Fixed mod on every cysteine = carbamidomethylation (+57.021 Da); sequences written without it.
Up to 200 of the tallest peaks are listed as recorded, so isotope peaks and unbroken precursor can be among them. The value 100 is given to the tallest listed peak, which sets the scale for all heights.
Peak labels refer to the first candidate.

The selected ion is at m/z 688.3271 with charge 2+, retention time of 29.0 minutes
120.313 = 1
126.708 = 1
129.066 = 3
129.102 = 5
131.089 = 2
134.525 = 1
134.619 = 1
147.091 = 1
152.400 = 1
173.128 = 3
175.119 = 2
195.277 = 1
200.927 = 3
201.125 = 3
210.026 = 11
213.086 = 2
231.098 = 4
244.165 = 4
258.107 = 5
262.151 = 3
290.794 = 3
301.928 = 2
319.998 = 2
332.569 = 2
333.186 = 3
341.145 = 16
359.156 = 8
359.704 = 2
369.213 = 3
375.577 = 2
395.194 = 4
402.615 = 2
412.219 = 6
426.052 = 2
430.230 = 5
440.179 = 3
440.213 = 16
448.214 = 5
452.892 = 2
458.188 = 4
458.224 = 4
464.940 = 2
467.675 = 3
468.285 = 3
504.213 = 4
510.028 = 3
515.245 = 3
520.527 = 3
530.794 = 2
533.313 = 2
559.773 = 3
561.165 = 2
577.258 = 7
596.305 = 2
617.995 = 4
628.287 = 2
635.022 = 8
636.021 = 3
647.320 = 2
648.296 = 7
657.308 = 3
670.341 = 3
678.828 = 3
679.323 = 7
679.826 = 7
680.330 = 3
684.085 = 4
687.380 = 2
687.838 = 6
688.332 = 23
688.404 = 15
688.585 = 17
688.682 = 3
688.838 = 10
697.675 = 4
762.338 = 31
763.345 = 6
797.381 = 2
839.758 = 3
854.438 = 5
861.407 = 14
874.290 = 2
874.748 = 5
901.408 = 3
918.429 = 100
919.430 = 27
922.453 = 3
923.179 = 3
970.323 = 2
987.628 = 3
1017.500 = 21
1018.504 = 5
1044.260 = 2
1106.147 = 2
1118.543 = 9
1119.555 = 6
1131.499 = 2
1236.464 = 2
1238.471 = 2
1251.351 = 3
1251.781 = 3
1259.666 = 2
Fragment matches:
175.12	y_1
262.15	y_2
333.19	y_3
448.21	y_4
577.26	y_5
648.30	y_6
762.34	y_7
861.41	y_8
918.43	y_9
1017.50	y_10
1118.54	y_11
559.77	y_11^2
129.07	b_2
258.11	b_3
359.16	b_4
458.22	b_5
515.25	b_6
901.41	y_9-17
341.15	b_4-18
440.21	b_5-18
596.31	b_7-18
430.23	a_5
679.32	precursor-18^2
173.13	int. TV-28
201.13	int. TV
213.09	int. ET-18
231.10	int. ET
679.83	precursor-18^2 13C
680.33	precursor-18^2 13C2
763.35	y_7 13C
919.43	y_9 13C
1018.50	y_10 13C
1119.56	y_11 13C
What it could be:
1. GAETVGVNAEDASR	secure
Formula: C54H90N18O24
Theoretical neutral mass: 1374.6375 Da
Precursor error: +1.5 ppm
Protein: Citrate (Re)-synthase (cbdbA1708, P0DO96)
Species: Dehalococcoides mccartyi
Measured neutral mass: 1374.640 Da
Stretches of unproven order: G1-A2

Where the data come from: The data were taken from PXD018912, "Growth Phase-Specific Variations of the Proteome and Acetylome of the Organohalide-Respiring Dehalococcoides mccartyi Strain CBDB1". This sample is of Dehalococcoides mccartyi CBDB1 origin. Experimental condition: strain: CBDB1; material: cells; medium: carbonate-buffered synthetic medium with acetate, hydrogen and 1,2,3-trichlorobenzene. Digestion was done with trypsin.